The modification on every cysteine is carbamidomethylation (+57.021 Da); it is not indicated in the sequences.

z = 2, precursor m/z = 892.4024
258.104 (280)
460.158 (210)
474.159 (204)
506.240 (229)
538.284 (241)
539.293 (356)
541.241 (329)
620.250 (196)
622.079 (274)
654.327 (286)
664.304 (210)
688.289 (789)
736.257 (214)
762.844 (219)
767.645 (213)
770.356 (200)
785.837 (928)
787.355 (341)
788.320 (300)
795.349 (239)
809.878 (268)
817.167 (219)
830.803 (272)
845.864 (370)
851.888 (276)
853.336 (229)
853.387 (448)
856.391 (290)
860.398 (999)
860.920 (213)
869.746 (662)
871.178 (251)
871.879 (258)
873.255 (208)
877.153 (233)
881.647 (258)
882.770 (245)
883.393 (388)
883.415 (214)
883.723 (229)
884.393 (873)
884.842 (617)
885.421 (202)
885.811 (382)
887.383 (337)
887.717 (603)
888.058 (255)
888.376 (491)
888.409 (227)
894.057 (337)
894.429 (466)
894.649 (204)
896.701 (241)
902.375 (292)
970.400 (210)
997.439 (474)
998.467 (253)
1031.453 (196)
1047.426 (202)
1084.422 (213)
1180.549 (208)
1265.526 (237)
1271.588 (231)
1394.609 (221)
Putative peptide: unknown
Neutral mass: 1782.790 Da

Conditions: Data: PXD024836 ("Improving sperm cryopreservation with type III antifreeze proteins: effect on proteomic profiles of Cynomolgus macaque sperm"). Conditions of this sample: organism: Macaca fascicularis; material: sperm. Proteins were cut into peptides with trypsin. What were the spectra measured on? timsTOF Pro.